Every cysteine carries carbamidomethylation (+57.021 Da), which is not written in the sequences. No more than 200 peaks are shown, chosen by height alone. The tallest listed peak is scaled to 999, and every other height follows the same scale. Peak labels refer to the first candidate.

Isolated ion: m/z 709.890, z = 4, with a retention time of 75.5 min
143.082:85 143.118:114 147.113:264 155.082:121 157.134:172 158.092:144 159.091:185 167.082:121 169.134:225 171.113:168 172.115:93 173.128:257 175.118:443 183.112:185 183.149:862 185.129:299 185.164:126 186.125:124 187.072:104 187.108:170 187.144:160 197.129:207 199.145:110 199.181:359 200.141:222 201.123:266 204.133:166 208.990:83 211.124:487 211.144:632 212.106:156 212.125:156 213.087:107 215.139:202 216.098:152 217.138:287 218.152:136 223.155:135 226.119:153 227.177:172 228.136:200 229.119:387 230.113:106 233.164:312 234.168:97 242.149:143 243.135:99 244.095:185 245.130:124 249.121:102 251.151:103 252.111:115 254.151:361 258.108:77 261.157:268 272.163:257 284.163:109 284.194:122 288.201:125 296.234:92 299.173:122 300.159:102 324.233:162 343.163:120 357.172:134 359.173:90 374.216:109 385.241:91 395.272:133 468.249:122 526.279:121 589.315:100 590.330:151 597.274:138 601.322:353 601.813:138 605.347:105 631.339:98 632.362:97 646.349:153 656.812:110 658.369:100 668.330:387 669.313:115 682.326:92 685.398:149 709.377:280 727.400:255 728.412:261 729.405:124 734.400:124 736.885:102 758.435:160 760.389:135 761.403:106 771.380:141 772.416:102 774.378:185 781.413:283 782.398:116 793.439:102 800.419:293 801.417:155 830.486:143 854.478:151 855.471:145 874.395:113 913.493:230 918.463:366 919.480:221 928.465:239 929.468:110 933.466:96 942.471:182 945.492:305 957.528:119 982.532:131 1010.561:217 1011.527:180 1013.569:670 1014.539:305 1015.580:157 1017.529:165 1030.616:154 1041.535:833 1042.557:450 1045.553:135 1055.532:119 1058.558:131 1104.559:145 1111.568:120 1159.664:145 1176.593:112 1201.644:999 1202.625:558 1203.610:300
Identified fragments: 147.11 y1 +K | 204.13 y2 +G | 468.25 y4 +TY | 668.33 y6 +AE | 781.41 y7 +I | 918.46 y8 +H | 1017.53 y9 +V | 1104.56 y10 +S | 1201.64 y11 +P | 601.32 y11²⁺ | 736.89 y14²⁺ +ASL | 793.44 y15²⁺ +I | 242.15 b3 +GAI | 357.17 b4 +D | 774.38 b7 +FNR | 928.47 b9 +PG | 1041.54 b10 +I | 187.11 y2-NH3 | 385.24 internal-IIAS | 929.47 b9 iso1
Top hit: GAIDFNRPGIPIIASLPSVHIAETYGK
Match probability: 99%
PTMs: none; Elemental formula: C130H206N34O37; Calculated mass: 2835.5283 Da; Bonds covered: 16 of 26; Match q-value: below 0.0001; Precursor neutral mass: 2835.531 Da; Stretches of unproven order: G1-I3, F5-R7, P8-G9, P11-I12, A14-L16, A22-E23, T24-Y25

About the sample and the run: Species sampled: Mycobacterium tuberculosis. Sample details: material: cells; medium: Middlebrook 7H9 with OADC; extract: whole-cell lysate, in-gel trypsin digest. Proteins were cut into peptides with trypsin. Source instrument: Q Exactive.